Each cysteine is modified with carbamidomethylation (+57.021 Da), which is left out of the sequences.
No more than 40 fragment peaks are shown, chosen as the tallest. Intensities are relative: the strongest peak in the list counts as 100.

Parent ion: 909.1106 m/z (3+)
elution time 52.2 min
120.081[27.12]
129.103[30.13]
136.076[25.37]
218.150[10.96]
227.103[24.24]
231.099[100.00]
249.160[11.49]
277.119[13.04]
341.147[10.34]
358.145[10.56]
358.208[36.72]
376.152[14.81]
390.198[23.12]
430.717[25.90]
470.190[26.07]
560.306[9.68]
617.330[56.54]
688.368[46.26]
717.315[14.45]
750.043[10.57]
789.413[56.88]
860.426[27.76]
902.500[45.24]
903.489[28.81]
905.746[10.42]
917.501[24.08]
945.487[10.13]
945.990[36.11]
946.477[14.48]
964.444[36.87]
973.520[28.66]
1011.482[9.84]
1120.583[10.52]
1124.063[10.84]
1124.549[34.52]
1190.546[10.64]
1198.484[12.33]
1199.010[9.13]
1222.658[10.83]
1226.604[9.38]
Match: KIYDSPEMPENEATFAITAGGIGDAK (prob. 99%)
Modified residues: none; Elemental formula: C119H185N29O42S; Mass error: +5.4 ppm; Bonds covered: 13 of 25; Source protein: Meiotic recombination protein DMC1/LIM15 homolog (DMC1, Q14565); Location: 314-339; Species: Homo sapiens; Observed mass: 2724.310 Da; Order not shown by the fragments: K1-P6, E7-M8, P9-E10, N11-E12, A13-T14, G21-I22, G23-D24, A25-K26
Explained peaks: y2+ at 218.150; y4+ at 390.198; y6+ at 560.306; y7+ at 617.330; y8+ at 688.368; y9+ at 789.413; y10+ at 902.500; y11+ at 973.520; y12+ at 1120.583; y20++ at 1011.482; b8+ at 964.444; b10+ at 1190.546; b12++ at 717.315; y1-H2O+ at 129.103; PE internal at 227.103; PEN internal at 341.147; PEM internal at 358.145; PENE internal at 470.190; F immonium at 120.081; Y immonium at 136.076

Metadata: organism=Homo sapiens. The fragments were produced by HCD.